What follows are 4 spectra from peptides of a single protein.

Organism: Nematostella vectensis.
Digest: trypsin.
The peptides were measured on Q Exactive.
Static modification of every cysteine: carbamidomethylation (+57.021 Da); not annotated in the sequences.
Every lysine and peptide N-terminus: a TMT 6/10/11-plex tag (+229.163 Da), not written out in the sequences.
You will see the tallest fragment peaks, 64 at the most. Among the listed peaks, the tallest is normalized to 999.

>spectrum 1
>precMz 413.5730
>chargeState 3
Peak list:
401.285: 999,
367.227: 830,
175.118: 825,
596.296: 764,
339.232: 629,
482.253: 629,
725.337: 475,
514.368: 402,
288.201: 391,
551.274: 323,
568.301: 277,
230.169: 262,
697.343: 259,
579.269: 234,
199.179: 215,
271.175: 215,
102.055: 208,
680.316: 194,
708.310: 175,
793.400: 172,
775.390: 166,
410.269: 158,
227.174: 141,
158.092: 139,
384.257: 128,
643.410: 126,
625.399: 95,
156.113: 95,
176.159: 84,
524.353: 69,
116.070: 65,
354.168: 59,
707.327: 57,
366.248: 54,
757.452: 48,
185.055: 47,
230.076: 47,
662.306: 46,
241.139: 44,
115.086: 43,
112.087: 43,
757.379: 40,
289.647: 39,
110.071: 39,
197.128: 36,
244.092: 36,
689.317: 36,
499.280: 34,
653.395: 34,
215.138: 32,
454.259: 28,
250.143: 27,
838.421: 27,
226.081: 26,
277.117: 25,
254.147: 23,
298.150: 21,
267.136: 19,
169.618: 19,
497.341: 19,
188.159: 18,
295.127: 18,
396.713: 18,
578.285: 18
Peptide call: HDNEILLR (99%)
Peak identities:
401.285	y3+
367.227	b1+
175.118	y1+
596.296	b3+
339.232	a1+
482.253	b2+
725.337	b4+
514.368	y4+
288.201	y2+
568.301	a3+
230.169	cleaved tag
697.343	a4+
579.269	b3-NH3+
199.179	internal-IL-CO
271.175	y2-NH3+
102.055	immonium E
708.310	b4-NH3+
227.174	internal-IL
158.092	y1-NH3+
384.257	y3-NH3+
643.410	y5+
625.399	y5-H2O+
354.168	b4-H2O++
707.327	b4-H2O+
757.452	y6+
230.076	internal-DN
112.087	immonium R-NH3
289.647	b3-H2O++
110.071	immonium H
244.092	internal-NE
454.259	a2+
838.421	b5+
226.081	internal-NE-H2O
497.341	y4-NH3+
578.285	b3-H2O+

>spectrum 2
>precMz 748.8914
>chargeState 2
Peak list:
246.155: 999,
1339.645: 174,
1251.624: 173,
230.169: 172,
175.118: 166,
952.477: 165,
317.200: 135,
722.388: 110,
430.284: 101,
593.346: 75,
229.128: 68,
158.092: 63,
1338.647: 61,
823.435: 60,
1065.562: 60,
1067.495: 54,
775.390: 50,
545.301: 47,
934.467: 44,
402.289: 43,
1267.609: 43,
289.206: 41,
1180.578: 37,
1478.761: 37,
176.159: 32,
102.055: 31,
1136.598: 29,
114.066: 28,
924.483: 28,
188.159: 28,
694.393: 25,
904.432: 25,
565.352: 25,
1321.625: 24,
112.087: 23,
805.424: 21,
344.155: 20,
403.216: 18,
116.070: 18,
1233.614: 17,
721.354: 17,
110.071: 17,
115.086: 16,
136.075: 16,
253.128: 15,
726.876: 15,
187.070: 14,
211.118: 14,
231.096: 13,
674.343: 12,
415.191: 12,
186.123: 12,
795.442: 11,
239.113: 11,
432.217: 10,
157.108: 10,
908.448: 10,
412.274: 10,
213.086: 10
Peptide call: SLYETELADAR (99%)
Peak identities:
246.155	y2+
1251.624	b9+
230.169	cleaved tag
175.118	y1+
952.477	b6+
317.200	b1+
722.388	b4+
430.284	b2+
593.346	b3+
229.128	y2-NH3+
158.092	y1-NH3+
823.435	b5+
1065.562	b7+
1067.495	y9+
775.390	y7+
545.301	y5+
934.467	b6-H2O+
402.289	a2+
289.206	a1+
1180.578	y10+
102.055	immonium E
1136.598	b8+
924.483	a6+
694.393	a4+
904.432	y8+
565.352	a3+
112.087	immonium R-NH3
805.424	b5-H2O+
344.155	y3-NH3+
1233.614	b9-H2O+
136.075	immonium Y
187.070	internal-AD
231.096	internal-ET
674.343	y6+
415.191	y4-NH3+
795.442	a5+
432.217	y4+
157.108	y1-H2O+
412.274	b2-H2O+
213.086	internal-ET-H2O

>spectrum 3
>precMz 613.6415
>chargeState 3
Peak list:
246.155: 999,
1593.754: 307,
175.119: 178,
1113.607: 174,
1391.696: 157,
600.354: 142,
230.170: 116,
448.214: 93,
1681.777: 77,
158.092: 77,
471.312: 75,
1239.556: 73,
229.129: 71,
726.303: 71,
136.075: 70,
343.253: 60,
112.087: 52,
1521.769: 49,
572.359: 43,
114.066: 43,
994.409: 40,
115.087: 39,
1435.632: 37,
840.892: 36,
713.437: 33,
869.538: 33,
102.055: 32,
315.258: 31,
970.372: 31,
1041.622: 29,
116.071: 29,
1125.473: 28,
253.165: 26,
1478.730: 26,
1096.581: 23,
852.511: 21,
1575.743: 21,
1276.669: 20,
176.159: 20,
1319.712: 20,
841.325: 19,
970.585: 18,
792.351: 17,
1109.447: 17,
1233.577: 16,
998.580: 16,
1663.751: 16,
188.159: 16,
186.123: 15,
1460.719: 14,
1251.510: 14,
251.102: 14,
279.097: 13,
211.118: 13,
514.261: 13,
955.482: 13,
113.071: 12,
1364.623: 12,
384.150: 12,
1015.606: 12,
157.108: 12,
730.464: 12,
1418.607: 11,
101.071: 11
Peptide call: LQELREDYDSDAR (99%)
Peak identities:
246.155	y2+
1593.754	b11+
175.119	y1+
1113.607	b7+
1391.696	b9+
600.354	b3+
230.170	cleaved tag
448.214	y4+
158.092	y1-NH3+
471.312	b2+
1239.556	y10+
229.129	y2-NH3+
726.303	y6+
136.075	immonium Y
343.253	b1+
112.087	immonium R-NH3
572.359	a3+
713.437	b4+
869.538	b5+
102.055	immonium E
315.258	a1+
970.372	y8+
1478.730	b10+
1096.581	b7-NH3+
852.511	b5-NH3+
1575.743	b11-H2O+
1276.669	b8+
841.325	y7+
970.585	a6+
1109.447	y9-NH3+
998.580	b6+
1460.719	b10-H2O+
251.102	internal-DY-CO
279.097	internal-DY
514.261	internal-LRED
157.108	y1-H2O+
101.071	immonium Q

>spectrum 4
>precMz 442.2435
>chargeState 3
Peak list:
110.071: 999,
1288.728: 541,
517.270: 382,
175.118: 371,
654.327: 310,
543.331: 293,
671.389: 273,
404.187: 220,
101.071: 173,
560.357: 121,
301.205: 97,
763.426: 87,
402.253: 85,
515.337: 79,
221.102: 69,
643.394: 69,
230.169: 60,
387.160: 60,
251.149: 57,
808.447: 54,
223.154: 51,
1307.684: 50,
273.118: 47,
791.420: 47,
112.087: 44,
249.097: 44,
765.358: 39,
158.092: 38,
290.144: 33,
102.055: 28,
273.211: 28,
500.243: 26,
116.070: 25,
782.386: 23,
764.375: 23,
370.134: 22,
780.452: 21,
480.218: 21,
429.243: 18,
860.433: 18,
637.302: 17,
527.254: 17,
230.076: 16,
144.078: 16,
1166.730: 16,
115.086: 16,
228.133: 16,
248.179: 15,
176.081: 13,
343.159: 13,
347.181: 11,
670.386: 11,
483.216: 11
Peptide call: AELQHLNDR (99%)
Peak identities:
110.071	immonium H
517.270	y4+
175.118	y1+
654.327	y5+
543.331	b3+
671.389	b4+
404.187	y3+
101.071	immonium Q
301.205	b1+
402.253	a2+
515.337	a3+
643.394	a4+
230.169	cleaved tag
387.160	y3-NH3+
251.149	internal-HL
808.447	b5+
223.154	internal-HL-CO
273.118	y2-NH3+
791.420	b5-NH3+
112.087	immonium R-NH3
765.358	y6-NH3+
158.092	y1-NH3+
290.144	y2+
102.055	immonium E
273.211	a1+
500.243	y4-NH3+
782.386	y6+
764.375	y6-H2O+
780.452	a5+
480.218	internal-HLND
637.302	y5-NH3+
230.076	internal-ND
228.133	internal-LN
343.159	internal-LND

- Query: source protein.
  Lamin (NEMVEDRAFT_v1g170348, A7SGD1).

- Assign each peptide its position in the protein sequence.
  AELQHLNDR (42-50), SLYETELADAR (88-98), LQELREDYDSDAR (257-269), HDNEILLR (346-353).

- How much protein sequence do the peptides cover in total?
  Coverage by residue: 41 of 580 (7%).